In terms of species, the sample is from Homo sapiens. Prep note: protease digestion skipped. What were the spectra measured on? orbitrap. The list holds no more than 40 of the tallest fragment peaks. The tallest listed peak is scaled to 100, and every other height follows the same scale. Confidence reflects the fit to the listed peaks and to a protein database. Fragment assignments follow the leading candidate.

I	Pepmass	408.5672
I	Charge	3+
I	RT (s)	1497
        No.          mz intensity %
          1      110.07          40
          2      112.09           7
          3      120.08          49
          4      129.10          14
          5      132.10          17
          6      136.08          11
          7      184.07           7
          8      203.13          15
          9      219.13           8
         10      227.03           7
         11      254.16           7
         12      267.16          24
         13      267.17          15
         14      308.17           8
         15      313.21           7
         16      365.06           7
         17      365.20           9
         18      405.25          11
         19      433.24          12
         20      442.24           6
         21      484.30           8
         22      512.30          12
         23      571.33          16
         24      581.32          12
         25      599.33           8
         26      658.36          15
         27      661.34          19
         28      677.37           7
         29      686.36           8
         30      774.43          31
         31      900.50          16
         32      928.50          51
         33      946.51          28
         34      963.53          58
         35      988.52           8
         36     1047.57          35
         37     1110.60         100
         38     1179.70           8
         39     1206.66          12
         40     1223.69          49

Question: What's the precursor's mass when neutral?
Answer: Using (m/z − 1.00728) × 3, the mass is 1222.680 Da.

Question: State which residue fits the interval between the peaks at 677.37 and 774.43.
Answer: Gap: 97.06 | Match: proline (P) | Residue mass: 97.05

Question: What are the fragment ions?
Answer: 110.07: H immonium, 112.09: R-NH3 immonium, 120.08: F immonium, 132.10: y1, 313.21: b2, 433.24: b3-NH3, 658.36: b5-NH3, 677.37: y5, 774.43: y6, 928.50: b7-NH3, 1223.69: p

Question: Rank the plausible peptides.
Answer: RRHPQRNFI
Match confidence: 0.99

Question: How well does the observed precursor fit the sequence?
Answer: m/z calculated: 408.5671. Resulting error: +0.2 ppm.

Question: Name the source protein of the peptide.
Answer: Very large A-kinase anchor protein (CRYBG3, Q68DQ2), residues 2367 to 2375.